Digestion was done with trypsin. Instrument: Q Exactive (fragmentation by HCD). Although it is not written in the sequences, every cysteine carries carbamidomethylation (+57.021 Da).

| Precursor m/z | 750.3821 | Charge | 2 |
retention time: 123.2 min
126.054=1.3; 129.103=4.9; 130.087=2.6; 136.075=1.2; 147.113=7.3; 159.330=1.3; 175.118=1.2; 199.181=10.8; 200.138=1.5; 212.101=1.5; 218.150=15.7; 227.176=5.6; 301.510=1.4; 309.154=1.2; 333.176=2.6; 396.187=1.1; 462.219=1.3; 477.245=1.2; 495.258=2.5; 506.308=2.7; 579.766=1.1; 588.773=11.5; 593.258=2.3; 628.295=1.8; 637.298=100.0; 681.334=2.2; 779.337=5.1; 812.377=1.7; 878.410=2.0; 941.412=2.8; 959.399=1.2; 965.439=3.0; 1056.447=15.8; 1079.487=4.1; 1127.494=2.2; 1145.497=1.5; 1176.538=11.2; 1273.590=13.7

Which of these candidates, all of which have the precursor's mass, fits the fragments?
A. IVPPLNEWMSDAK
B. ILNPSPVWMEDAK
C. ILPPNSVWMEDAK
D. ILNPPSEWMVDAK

C - ILPPNSVWMEDAK. Matches (b and y ions) = 3 for A, 10 for B, 14 for C and 8 for D.

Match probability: 0.99
Interpreted peaks:
  129.103 y1-18
  130.087 y1-17
  147.113 y1
  199.181 a2
  200.138 y2-18
  218.150 y2
  227.176 b2
  309.154 internal PPN
  333.176 y3
  396.187 internal PPNS
  462.219 y4
  495.258 internal PPNSV
  579.766 y10-18^2+
  588.773 y10^2+
  593.258 y5
  628.295 y11-18^2+
  637.298 y11^2+
  681.334 internal PPNSVW
  779.337 y6
  878.410 y7
  965.439 y8
  1079.487 y9
  1176.538 y10
  1273.590 y11